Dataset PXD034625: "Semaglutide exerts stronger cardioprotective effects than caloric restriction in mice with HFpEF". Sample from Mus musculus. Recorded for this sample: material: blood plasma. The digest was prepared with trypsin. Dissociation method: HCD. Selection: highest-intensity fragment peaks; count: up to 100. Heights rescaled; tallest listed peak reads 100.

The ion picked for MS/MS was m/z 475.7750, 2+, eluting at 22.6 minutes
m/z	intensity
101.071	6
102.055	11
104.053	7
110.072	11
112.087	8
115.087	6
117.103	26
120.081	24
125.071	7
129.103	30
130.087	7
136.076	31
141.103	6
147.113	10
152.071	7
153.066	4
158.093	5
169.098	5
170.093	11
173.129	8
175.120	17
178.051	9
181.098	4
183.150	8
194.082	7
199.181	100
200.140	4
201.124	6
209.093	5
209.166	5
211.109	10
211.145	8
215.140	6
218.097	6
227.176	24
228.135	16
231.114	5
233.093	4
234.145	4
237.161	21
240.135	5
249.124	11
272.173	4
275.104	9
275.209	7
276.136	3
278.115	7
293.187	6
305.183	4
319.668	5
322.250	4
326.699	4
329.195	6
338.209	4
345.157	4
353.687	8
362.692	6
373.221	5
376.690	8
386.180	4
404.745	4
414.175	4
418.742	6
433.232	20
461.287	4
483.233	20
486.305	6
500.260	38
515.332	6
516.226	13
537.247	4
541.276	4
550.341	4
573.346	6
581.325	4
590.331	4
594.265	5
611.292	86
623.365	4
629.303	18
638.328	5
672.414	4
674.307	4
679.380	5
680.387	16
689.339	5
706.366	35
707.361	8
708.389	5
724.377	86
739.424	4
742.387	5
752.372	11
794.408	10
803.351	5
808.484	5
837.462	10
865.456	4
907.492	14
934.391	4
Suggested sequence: LILE[Dehydrated]PNNR
Conf.: 0.80
Peak labels: a_2 199.181, y_5 611.292, y_6 724.377, y_4 500.260, y_6-H2O 706.366, b_2 227.176, y_4-NH3 483.233, y_1 175.120, y_7 837.462, y_6-H2O(2+) 353.687, imm(R-NH3) 112.087, y_6(2+) 362.692, int(E[Dehydrated]P) 209.093, b_2-H2O 209.166, y_5-NH3 594.265, y_1-NH3 158.093, int(E[Dehydrated]P-CO) 181.098, b_3-H2O 322.250, y_3-NH3 386.180, int(ILE[Dehydrated]) 338.209